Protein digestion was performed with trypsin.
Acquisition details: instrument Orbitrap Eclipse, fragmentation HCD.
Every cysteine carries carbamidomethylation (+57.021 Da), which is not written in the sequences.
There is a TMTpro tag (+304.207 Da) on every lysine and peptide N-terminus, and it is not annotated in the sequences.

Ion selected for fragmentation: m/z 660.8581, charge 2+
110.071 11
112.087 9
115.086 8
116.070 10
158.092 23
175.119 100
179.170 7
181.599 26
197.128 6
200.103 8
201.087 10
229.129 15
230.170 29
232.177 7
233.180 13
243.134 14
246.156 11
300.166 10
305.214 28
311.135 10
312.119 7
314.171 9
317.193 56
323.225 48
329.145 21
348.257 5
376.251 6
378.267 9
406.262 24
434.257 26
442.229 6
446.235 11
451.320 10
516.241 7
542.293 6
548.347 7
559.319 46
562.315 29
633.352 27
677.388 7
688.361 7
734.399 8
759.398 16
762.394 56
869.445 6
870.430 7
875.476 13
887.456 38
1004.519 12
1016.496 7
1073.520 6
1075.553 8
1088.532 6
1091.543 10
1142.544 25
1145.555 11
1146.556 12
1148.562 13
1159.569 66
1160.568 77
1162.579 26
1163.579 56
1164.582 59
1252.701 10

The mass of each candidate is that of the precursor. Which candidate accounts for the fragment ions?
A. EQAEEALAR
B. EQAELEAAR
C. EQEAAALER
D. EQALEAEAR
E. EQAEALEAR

The answer is EQAELEAAR, option B.

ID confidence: firm
Fragment annotation: [(112.09, "R-NH3 immonium"), (158.09, "y1-NH3"), (175.12, "y1"), (200.10, "internal QA"), (201.09, "internal AE"), (229.13, "y2-NH3"), (243.13, "internal EL"), (246.16, "y2"), (300.17, "y3-NH3"), (305.21, "whole tag"), (311.14, "internal QAE-H2O"), (314.17, "internal AEL"), (317.19, "y3"), (329.15, "internal QAE"), (406.26, "a1"), (434.26, "b1"), (442.23, "internal QAEL"), (446.24, "y4"), (542.29, "y5-NH3"), (559.32, "y5"), (562.32, "b2"), (633.35, "b3"), (688.36, "y6"), (734.40, "a4"), (759.40, "y7"), (762.39, "b4"), (869.45, "y8-H2O"), (870.43, "y8-NH3"), (875.48, "b5"), (887.46, "y8"), (1004.52, "b6"), (1075.55, "b7")]